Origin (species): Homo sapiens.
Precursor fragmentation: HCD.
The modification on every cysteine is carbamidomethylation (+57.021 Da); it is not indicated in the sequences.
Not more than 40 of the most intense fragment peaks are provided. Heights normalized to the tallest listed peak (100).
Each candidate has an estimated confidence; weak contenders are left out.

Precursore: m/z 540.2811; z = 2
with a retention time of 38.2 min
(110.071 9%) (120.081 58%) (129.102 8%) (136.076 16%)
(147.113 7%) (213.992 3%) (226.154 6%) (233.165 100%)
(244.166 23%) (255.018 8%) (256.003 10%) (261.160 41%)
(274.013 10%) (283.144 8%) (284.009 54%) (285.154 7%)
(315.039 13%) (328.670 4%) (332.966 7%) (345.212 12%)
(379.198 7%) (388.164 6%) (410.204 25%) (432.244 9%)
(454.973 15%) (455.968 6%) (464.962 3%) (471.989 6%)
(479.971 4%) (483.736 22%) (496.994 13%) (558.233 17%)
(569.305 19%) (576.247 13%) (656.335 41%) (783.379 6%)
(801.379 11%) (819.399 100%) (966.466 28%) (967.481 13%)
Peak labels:
mz,ion
147.113,y1
244.166,y2
345.212,y3
432.244,y4
569.305,y5
285.154,y5++
656.335,y6
328.670,y6++
819.399,y7
410.204,y7++
966.466,y8
483.736,y8++
261.160,b2
129.102,y1-H2O
226.154,y2-H2O
801.379,y7-H2O
233.165,a2
388.164,internal YSH
110.071,imm H
120.081,imm F
136.076,imm Y
Interpretation: LFYSHSTPK (prob. 0.99)
Molecular formula: C51H74N12O14
Theoretical neutral mass: 1078.5447 Da